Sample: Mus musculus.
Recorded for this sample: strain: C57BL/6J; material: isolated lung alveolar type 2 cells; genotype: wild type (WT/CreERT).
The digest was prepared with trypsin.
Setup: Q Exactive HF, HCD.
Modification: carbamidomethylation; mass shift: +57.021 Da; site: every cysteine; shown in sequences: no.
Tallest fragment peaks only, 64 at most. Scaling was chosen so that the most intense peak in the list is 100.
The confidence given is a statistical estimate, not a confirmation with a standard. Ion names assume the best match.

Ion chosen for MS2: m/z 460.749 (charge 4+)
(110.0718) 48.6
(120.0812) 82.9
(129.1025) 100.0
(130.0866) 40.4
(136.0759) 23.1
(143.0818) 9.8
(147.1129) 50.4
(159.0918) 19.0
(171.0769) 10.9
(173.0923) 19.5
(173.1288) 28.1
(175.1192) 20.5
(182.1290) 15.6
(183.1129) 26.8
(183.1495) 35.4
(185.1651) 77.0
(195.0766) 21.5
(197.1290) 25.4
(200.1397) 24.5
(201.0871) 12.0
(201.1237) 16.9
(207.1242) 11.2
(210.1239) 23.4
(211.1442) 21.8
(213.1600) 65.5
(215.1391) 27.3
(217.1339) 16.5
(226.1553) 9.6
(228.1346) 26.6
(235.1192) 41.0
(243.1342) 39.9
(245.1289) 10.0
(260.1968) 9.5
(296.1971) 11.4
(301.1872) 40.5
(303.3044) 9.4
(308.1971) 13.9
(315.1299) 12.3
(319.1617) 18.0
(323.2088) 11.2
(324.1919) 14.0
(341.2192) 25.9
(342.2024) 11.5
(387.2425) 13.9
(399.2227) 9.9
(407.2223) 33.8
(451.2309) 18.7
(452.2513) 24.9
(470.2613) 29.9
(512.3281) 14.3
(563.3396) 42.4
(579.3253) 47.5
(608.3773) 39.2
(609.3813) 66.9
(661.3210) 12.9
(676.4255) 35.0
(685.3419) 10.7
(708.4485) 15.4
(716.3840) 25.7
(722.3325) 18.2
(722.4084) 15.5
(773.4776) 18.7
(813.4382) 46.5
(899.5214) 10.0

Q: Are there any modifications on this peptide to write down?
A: Negative.

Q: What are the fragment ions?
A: 147.1129 -> y1 +K; 579.3253 -> y4 +FRE; 716.3840 -> y5 +H; 813.4382 -> y6 +P; 407.2223 -> y6++; 228.1346 -> b2 +QV; 341.2192 -> b3 +I; 470.2613 -> b4 +E; 129.1025 -> y1-H2O; 130.0866 -> y1-NH3; 210.1239 -> b2-H2O; 323.2088 -> b3-H2O; 324.1919 -> b3-NH3; 452.2513 -> b4-H2O; 200.1397 -> a2; 342.2024 -> internal VIE; 110.0718 -> immonium H; 120.0812 -> immonium F

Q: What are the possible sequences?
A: QVIEVLETDPHFREK - confident

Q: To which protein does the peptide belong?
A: Nucleobindin-2 (Nucb2, P81117), residues 60 to 74.

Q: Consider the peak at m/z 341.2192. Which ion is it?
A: The annotation at m/z 341.2192 is b3, which stands for the first 3 residues (QVI), charge 1+.

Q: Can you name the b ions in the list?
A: b2, b3 and b4.